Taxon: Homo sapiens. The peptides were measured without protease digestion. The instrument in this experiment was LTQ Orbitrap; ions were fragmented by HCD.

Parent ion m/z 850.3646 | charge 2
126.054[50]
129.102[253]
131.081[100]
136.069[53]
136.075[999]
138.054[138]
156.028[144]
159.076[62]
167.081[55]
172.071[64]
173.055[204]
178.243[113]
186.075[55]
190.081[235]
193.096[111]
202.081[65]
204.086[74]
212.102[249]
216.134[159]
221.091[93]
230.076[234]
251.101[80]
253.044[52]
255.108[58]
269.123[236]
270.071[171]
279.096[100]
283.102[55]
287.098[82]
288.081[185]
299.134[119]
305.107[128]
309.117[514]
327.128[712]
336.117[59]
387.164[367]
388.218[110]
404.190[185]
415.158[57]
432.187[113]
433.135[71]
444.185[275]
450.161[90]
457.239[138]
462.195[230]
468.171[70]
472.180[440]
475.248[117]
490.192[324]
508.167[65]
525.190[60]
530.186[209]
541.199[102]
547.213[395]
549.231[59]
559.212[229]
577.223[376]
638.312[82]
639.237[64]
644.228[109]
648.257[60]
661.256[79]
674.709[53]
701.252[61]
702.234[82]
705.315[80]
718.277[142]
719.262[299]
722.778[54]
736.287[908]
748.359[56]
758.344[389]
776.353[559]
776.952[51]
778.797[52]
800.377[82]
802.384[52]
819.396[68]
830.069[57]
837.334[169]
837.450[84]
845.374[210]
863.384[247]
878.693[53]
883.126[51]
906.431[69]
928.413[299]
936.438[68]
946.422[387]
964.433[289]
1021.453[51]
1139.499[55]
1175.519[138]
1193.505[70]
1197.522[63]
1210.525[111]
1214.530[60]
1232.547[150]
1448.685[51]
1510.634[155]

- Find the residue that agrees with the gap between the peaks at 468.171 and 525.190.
  For a gap of 57.019, the match is glycine (G), with residue mass 57.021.

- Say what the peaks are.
  190.081 = y2 +NG; 305.107 = y3 +D; 468.171 = y4 +Y; 525.190 = y5 +G; 639.237 = y6 +N; 736.287 = y7 +P; 837.334 = y8 +T; 1210.525 = y12; 327.128 = b4; 490.192 = b5 +Y; 577.223 = b6 +S; 705.315 = b7 +K; 776.353 = b8 +A; 863.384 = b9 +S; 964.433 = b10 +T; 1175.519 = b12 +PN; 1232.547 = b13 +G; 1510.634 = b15 +YD; 172.071 = y2-H2O; 173.055 = y2-NH3; 287.098 = y3-H2O; 288.081 = y3-NH3; 450.161 = y4-H2O; 508.167 = y5-NH3; 718.277 = y7-H2O; 719.262 = y7-NH3; 1193.505 = y12-NH3; 309.117 = b4-H2O; 472.180 = b5-H2O; 559.212 = b6-H2O; 758.344 = b8-H2O; 845.374 = b9-H2O; 946.422 = b10-H2O; 1214.530 = b13-H2O; 299.134 = a4; 462.195 = a5; 549.231 = a6; 748.359 = a8; 936.438 = a10; 131.081 = GT-CO internal; 159.076 = GT internal; 193.096 = GY-CO internal; 202.081 = DN-CO internal; 212.102 = PN internal; 216.134 = SK internal; 221.091 = GY internal; 230.076 = DN internal; 251.101 = YS internal; 269.123 = PNG internal; 279.096 = YD internal; 336.117 = GYD internal; 388.218 = KAST internal; 432.187 = PNGY internal; 547.213 = PNGYD internal; 661.256 = PNGYDN internal; 136.075 = imm(Y)

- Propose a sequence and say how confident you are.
  (pyro)-QGGTYSKASTPNGYDNG (confidence 0.99)

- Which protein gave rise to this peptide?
  Fibrinogen gamma chain (FGG, P02679), residues 376 to 392.

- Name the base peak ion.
  The peak at m/z 136.075 belongs to imm(Y), i.e. the immonium ion of tyrosine.

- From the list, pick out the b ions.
  b4, b5, b6, b7, b8, b9, b10, b12, b13 and b15.